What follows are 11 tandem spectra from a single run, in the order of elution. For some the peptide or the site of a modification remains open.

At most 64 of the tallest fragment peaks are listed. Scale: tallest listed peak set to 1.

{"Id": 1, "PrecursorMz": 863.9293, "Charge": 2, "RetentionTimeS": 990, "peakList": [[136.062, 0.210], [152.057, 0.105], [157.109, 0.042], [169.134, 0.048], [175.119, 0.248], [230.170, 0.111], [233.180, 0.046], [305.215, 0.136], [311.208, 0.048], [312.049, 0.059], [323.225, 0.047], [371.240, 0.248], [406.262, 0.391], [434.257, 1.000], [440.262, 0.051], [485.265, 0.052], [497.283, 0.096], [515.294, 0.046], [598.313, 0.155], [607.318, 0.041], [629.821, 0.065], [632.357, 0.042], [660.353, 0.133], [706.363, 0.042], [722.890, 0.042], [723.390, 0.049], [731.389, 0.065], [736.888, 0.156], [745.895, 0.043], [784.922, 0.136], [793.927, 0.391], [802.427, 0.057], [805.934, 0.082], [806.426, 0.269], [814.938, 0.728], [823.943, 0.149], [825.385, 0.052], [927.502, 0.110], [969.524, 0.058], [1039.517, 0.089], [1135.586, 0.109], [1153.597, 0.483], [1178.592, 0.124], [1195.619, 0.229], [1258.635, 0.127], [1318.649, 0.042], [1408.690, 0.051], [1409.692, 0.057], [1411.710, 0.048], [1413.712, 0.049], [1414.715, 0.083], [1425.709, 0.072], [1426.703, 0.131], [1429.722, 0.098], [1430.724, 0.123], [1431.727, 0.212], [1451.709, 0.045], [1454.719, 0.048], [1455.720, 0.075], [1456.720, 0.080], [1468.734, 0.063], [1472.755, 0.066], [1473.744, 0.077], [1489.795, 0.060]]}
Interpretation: [TMTpro]-EPEAASSRGS[Phospho]PVR
Estimated confidence: 0.80
Runners-up: [TMTpro]-EPEAAS[Phospho]SRGSPVR (0.10); [TMTpro]-EPEAASS[Phospho]RGSPVR (0.05)
Localization is not certain.
Observed mass: 1725.844 Da
Matched peaks (top candidate):
157.11 y1-H2O
175.12 y1
305.22 intact tag
371.24 y3
406.26 a1
434.26 b1
440.26 y4-H3PO4
485.27 y10-H3PO4^2
497.28 y5-H3PO4
598.31 y12-H3PO4^2
629.82 b10-H3PO4^2
632.36 a3
660.35 b3
731.39 b4
802.43 b5
814.94 prec-H3PO4^2
969.52 y10-H3PO4
1195.62 y12-H3PO4
1258.64 b10-H3PO4

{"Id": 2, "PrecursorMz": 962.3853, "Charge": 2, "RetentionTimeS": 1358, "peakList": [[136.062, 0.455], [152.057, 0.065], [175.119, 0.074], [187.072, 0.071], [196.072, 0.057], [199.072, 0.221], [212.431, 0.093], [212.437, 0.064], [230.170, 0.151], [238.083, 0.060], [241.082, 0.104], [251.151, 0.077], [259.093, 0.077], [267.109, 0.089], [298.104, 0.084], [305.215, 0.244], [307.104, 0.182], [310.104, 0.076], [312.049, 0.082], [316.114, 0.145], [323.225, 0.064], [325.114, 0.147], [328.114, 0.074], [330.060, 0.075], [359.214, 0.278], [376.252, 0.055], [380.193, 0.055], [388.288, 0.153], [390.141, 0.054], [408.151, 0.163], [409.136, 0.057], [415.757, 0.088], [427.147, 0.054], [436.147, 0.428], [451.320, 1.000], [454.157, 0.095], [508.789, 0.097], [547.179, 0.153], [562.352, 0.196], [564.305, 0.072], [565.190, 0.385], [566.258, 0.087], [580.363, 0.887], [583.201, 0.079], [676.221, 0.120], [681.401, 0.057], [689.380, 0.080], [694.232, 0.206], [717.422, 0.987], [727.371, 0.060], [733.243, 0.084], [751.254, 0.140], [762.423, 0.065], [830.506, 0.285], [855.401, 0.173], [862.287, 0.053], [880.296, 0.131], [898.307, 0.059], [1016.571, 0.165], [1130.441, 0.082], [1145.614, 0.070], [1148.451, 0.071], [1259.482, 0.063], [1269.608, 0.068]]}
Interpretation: [Acetyl]-MDFRT[Phospho]T[Phospho]C[Carbamidomethyl]EETK[TMTpro]
Estimated confidence: 0.40
Runners-up: [Acetyl]-MDFRT[Phospho]T[Phospho]C[Carbamidomethyl]ETEK[TMTpro] (0.20); [Acetyl]-MDFRT[Phospho]TC[Carbamidomethyl]EET[Phospho]K[TMTpro] (0.15); [Acetyl]-MDFRTT[Phospho]C[Carbamidomethyl]EET[Phospho]K[TMTpro] (0.15)
Observed mass: 1922.756 Da
Matched peaks (top candidate):
305.22 intact tag
408.15 a3
436.15 b3
451.32 y1
681.40 y3

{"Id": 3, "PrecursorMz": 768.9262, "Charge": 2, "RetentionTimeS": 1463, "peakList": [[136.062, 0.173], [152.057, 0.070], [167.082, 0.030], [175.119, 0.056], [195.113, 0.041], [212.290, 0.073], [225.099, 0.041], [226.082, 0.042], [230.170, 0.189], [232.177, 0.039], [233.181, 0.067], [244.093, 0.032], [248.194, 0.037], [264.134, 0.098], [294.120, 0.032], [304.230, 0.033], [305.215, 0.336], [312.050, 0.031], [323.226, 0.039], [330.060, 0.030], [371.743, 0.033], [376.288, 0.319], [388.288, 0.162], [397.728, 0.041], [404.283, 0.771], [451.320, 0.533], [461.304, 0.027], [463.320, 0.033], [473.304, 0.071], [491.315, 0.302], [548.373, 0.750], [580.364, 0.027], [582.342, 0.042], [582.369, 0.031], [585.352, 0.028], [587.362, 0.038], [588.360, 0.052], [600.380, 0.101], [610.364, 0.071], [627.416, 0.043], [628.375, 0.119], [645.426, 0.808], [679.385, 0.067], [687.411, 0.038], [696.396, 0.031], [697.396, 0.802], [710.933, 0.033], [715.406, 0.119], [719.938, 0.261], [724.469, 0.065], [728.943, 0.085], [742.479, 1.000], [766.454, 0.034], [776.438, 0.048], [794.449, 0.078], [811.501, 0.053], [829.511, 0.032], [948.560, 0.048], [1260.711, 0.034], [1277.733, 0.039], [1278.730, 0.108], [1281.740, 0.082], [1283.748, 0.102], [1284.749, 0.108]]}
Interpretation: [TMTpro]-VSHS[Phospho]PPPK[TMTpro]
Estimated confidence: 0.99
Precursor error: +1.3 ppm
Share of listed intensity explained: 73%
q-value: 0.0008
Observed mass: 1535.838 Da
Matched peaks:
195.11 int(PP)
225.10 int(SH)
305.22 intact tag
371.74 y4^2
376.29 a1
397.73 b5-H3PO4^2
404.28 b1
451.32 y1
463.32 a2
473.30 b2-H2O
491.32 b2
548.37 y2
600.38 a3
610.36 b3-H2O
627.42 y3-H2O
628.38 b3
645.43 y3
697.40 b4-H3PO4
719.94 prec-H3PO4^2
724.47 y4-H2O
742.48 y4
794.45 b5-H3PO4
811.50 y5-H3PO4
948.56 y6-H3PO4

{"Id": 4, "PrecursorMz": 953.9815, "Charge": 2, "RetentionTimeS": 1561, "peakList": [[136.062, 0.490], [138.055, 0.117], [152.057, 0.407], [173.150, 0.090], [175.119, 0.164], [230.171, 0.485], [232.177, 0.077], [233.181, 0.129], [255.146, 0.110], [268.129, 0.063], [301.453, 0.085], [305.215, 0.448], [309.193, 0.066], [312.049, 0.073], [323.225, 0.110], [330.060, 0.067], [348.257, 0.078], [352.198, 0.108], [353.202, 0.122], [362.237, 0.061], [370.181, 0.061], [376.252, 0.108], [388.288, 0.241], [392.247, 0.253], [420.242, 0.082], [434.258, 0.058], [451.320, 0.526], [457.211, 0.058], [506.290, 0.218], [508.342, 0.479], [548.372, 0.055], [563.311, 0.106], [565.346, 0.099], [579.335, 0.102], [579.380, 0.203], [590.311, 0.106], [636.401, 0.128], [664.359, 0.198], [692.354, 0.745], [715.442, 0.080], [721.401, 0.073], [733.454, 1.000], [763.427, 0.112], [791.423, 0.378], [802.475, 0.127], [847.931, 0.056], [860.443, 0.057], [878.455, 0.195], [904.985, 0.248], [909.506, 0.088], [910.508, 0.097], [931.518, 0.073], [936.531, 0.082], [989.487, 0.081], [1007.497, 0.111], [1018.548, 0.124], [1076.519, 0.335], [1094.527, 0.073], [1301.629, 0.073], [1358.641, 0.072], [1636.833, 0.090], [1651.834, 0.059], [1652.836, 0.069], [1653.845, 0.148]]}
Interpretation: [TMTpro]-SNGEVSES[Phospho]PGAGK[TMTpro]
Estimated confidence: 0.90
Precursor error: +8.1 ppm
Share of listed intensity explained: 57%
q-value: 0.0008
Observed mass: 1905.948 Da
Matched peaks:
305.22 intact tag
392.25 b1
451.32 y1
506.29 b2
508.34 y2
563.31 b3
579.38 y3
636.40 y4
664.36 a4
692.35 b4
733.45 y5
763.43 a5
791.42 b5
802.48 y6-H3PO4
860.44 b6-H2O
878.46 b6
904.99 prec-H3PO4^2
931.52 y7-H3PO4
989.49 b7-H2O
1007.50 b7
1018.55 y8-H3PO4
1076.52 b8-H3PO4
1301.63 b11-H3PO4
1358.64 b12-H3PO4

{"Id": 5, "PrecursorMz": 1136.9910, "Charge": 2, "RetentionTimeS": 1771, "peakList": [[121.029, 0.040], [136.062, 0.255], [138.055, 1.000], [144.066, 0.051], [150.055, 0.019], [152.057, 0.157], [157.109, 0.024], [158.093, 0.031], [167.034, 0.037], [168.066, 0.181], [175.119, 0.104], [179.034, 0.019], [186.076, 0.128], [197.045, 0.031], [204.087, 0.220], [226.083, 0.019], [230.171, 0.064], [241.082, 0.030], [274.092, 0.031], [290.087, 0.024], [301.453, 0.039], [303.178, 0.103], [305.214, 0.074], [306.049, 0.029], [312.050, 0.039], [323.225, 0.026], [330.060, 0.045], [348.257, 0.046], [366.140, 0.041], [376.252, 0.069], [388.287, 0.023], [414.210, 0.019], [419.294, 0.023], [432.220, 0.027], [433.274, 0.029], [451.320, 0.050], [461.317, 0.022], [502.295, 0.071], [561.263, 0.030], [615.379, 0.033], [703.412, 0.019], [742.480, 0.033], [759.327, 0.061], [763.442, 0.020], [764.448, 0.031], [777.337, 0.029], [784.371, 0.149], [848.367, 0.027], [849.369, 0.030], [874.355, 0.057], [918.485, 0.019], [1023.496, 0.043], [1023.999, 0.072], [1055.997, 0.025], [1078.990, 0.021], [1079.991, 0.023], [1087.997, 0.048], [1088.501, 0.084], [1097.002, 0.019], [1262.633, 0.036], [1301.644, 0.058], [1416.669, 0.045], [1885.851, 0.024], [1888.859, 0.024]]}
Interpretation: [TMTpro]-RTAFYNEDDS[Phospho]EEEQR
Estimated confidence: 0.99
Precursor error: +3.0 ppm
Share of listed intensity explained: 19%
Observed mass: 2271.967 Da
Matched peaks:
157.11 y1-H2O
158.09 y1-NH3
175.12 y1
303.18 y2
305.21 intact tag
414.21 y3-H2O
432.22 y3
461.32 b1
561.26 y4
759.33 y6-H3PO4
763.44 b4-NH3
874.36 y7-H3PO4
1088.00 prec-H3PO4^2
1088.50 prec-H3PO4^2 13C
1301.64 b8
1416.67 b9

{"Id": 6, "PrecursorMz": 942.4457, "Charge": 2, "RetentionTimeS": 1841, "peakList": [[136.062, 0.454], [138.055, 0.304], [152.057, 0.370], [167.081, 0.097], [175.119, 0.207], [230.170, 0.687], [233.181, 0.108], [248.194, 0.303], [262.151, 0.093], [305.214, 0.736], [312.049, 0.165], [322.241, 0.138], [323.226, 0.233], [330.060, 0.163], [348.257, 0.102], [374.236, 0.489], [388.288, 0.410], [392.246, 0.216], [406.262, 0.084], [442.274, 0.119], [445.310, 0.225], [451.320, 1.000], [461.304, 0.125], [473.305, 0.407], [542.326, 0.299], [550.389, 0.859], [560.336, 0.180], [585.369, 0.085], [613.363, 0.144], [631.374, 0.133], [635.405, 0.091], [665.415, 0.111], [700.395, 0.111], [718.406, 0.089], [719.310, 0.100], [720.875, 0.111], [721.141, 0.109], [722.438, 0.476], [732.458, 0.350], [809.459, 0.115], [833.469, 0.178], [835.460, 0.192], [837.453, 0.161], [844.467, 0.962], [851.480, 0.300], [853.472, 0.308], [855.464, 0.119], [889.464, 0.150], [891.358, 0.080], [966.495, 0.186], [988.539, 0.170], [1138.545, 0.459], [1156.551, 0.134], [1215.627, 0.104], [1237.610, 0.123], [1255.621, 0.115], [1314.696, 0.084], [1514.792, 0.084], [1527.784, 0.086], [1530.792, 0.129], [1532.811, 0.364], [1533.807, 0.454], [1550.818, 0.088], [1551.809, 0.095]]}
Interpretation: [TMTpro]-S[Phospho]VSAS[Phospho]HEGDVK[TMTpro]
Estimated confidence: 0.98
Precursor error: +2.3 ppm
Share of listed intensity explained: 30%
Observed mass: 1882.877 Da
Matched peaks:
305.21 intact tag
451.32 y1
473.31 b2-H3PO4
550.39 y2
560.34 b3-H3PO4
631.37 b4-H3PO4
665.42 y3
722.44 y4
833.47 y5-H2O
851.48 y5
988.54 y6
1215.63 y9-H3PO4
1314.70 y10-H3PO4

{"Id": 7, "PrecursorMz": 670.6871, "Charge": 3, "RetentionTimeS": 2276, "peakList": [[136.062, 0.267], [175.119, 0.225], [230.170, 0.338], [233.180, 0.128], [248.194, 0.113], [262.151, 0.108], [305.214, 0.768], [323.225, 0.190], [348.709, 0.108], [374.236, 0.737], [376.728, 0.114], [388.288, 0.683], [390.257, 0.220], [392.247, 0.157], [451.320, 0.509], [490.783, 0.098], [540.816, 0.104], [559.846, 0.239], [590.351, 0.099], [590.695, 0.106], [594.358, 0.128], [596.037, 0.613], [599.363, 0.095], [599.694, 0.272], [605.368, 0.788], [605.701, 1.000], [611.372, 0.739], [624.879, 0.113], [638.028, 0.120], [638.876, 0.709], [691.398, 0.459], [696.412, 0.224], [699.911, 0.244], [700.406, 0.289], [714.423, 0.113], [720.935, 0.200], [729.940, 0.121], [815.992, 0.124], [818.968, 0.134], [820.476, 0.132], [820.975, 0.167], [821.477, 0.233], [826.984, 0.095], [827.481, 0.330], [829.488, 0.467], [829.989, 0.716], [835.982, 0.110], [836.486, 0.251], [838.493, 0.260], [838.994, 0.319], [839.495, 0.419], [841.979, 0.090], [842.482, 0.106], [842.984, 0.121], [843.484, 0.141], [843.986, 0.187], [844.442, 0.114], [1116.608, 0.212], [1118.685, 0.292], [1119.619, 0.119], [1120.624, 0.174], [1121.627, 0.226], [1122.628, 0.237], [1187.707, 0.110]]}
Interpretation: [TMTpro]-S[Phospho]PRS[Phospho]PLEATRK[TMTpro]
Estimated confidence: 0.90
Precursor error: +1.9 ppm
Share of listed intensity explained: 15%
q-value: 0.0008
Observed mass: 2009.039 Da
Matched peaks:
305.21 intact tag
390.26 y4^2
451.32 y1
559.85 y7^2
594.36 y8-H3PO4^2
638.03 prec-H3PO4^3
720.94 y10-H3PO4^2
1118.69 y7
1187.71 y8-H3PO4

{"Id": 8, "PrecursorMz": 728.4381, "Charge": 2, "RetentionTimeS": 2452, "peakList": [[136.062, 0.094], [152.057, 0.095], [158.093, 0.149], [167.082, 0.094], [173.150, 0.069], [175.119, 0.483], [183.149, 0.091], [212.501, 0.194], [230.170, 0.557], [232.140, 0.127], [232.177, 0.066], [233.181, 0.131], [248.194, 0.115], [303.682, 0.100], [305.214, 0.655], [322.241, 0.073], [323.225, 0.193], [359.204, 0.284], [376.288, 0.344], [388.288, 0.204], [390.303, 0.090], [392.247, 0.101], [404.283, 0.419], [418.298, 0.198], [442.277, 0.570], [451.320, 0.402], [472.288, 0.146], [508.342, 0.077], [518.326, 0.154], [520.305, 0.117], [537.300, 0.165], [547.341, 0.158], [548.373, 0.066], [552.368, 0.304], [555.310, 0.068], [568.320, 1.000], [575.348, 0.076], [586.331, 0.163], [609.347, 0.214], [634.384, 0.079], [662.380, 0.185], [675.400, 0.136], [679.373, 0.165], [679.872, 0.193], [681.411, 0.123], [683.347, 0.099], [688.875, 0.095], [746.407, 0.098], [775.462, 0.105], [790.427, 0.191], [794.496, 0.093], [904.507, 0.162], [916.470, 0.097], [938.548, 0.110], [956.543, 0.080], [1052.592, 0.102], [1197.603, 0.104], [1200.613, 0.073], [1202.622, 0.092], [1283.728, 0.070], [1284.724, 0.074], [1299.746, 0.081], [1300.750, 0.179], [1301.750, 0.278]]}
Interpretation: [TMTpro]-VNGSLETK[TMTpro]
Estimated confidence: 0.99
Precursor error: +1.8 ppm
Share of listed intensity explained: 28%
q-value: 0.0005
Observed mass: 1454.862 Da
Matched peaks:
305.21 intact tag
376.29 a1
404.28 b1
451.32 y1
518.33 b2
552.37 y2
575.35 b3
634.38 a4
662.38 b4
681.41 y3
775.46 b5
794.50 y4
904.51 b6
938.55 y6
1052.59 y7

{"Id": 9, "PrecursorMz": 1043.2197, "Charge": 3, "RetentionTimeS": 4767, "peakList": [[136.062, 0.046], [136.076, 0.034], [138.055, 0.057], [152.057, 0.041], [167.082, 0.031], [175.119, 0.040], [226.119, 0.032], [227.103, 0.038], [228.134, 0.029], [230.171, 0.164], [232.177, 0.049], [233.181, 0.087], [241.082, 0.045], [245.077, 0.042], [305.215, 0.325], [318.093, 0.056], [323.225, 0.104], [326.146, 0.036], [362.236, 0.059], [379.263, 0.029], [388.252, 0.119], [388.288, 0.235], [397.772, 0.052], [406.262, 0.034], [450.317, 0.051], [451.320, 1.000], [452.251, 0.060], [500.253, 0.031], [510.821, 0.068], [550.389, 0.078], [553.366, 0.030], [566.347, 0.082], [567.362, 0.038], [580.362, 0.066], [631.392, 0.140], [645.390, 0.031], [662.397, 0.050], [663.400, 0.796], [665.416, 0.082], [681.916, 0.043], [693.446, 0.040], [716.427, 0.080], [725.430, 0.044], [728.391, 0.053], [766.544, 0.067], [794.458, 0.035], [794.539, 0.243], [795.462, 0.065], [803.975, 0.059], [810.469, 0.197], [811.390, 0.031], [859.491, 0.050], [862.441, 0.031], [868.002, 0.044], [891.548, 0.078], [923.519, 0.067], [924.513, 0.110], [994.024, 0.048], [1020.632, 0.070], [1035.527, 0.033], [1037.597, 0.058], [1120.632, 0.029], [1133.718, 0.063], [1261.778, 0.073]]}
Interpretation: [TMTpro]-GK[TMTpro]PELQSS[Phospho]ASQQM[Oxidation]LNFPEK[TMTpro]
Estimated confidence: 0.35
Runners-up: [TMTpro]-GK[TMTpro]PELQSSAS[Phospho]QQM[Oxidation]LNFPEK[TMTpro] (0.30); [TMTpro]-GK[TMTpro]PELQS[Phospho]SASQQM[Oxidation]LNFPEK[TMTpro] (0.25)
Localization is not certain.
Observed mass: 3126.637 Da
Matched peaks (top candidate):
305.22 intact tag
362.24 b1
397.77 b2^2
451.32 y1
510.82 b4^2
567.36 b5^2
580.36 y2
631.39 b6^2
766.54 a2
794.54 b2
1020.63 b4
1133.72 b5
1261.78 b6

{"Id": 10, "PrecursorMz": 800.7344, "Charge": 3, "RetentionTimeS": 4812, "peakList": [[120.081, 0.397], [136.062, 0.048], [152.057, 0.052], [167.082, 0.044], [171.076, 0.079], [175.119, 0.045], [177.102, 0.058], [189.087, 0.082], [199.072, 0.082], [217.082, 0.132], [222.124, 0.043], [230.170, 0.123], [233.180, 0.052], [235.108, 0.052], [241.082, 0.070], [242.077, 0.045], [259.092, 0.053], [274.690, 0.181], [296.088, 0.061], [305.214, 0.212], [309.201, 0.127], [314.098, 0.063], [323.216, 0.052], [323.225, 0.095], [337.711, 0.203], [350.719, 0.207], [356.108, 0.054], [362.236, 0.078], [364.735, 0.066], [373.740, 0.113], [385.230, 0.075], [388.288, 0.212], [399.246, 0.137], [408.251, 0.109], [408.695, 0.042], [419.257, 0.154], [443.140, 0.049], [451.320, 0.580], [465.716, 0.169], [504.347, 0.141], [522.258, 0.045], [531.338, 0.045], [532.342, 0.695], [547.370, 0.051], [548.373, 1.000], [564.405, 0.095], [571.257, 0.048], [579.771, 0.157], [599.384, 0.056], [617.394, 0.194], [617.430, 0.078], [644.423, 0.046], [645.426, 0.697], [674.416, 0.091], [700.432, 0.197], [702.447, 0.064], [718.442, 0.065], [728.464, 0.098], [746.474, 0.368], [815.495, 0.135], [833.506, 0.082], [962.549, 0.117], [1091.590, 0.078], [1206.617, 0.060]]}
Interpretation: [TMTpro]-GGLLTSEEDSGFSTS[Phospho]PK[TMTpro]
Estimated confidence: 0.98
Precursor error: +2.5 ppm
Share of listed intensity explained: 66%
Observed mass: 2399.181 Da
Matched peaks:
120.08 Imm-F
171.08 int(TS-H2O)
189.09 int(TS)
199.07 int(SE-H2O)
217.08 int(SE)
235.11 int(FS)
241.08 int(EE-H2O)
259.09 int(EE)
274.69 y2^2
305.21 intact tag
309.20 y3-H3PO4^2
362.24 b1
419.26 b2
451.32 y1
504.35 a3
532.34 b3
548.37 y2
617.39 y3-H3PO4
617.43 a4
645.43 b4
718.44 y4-H3PO4
728.46 b5-H2O
746.47 b5
815.50 b6-H2O
833.51 b6
962.55 b7
1091.59 b8
1206.62 b9

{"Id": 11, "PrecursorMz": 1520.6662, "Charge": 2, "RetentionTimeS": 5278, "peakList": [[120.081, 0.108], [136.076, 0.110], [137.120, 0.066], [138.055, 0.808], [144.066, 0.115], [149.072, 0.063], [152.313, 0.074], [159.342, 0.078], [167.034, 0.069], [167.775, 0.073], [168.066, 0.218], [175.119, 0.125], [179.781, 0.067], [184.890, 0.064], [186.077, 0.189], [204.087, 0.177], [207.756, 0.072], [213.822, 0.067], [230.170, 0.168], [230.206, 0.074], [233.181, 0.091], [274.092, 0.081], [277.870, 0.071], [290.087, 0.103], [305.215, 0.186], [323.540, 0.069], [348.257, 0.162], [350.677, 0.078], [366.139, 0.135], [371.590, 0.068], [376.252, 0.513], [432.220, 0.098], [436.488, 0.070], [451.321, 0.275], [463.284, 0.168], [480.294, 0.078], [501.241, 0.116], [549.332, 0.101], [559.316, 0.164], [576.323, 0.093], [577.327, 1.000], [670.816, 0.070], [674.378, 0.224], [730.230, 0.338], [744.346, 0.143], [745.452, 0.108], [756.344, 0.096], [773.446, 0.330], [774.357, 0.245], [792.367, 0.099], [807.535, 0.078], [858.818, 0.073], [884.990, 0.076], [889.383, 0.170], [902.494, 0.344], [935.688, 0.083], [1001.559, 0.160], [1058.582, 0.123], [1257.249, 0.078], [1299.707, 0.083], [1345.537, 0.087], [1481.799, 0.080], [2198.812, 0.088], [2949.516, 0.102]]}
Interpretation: [TMTpro]-ASNPVEVGIQVT[Phospho]PEDDDC[Carbamidomethyl]LSTSS[Phospho]R
Estimated confidence: 0.45
Runners-up: [TMTpro]-ASNPVEVGIQVT[Phospho]PEDDDC[Carbamidomethyl]LSTS[Phospho]SR (0.30); [TMTpro]-ASNPVEVGIQVT[Phospho]PEDDDC[Carbamidomethyl]LST[Phospho]SSR (0.20)
Localization is not certain.
Observed mass: 3039.318 Da
Matched peaks (top candidate):
175.12 y1
305.22 intact tag
348.26 a1
376.25 b1
432.22 y4-H3PO4
463.28 b2
549.33 a3
559.32 b3-H2O
577.33 b3
674.38 b4
745.45 a5
773.45 b5
792.37 y7-H3PO4
902.49 b6
1001.56 b7
1058.58 b8

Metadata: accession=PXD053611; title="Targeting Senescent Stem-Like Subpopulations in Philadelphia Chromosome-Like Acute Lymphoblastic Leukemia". The sample is from Mus musculus. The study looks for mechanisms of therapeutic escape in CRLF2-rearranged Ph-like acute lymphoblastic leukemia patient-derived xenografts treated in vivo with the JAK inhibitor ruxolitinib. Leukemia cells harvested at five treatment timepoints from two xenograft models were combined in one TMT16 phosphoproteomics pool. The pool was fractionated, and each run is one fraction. The sample: run type: fraction series; material: leukemia cells from xenograft; health: CRLF2-rearranged Ph-like B-cell acute lymphoblastic leukemia; treatment: ruxolitinib in vivo; extract: TiO2 phosphopeptide enrichment; mixed channels: ruxolitinib 0, 3, 7, 28, 56 days in two xenograft models; fraction: 10. Peptides were produced with trypsin as the protease. Instrument used: Q Exactive HF. Fragmentation used: HCD.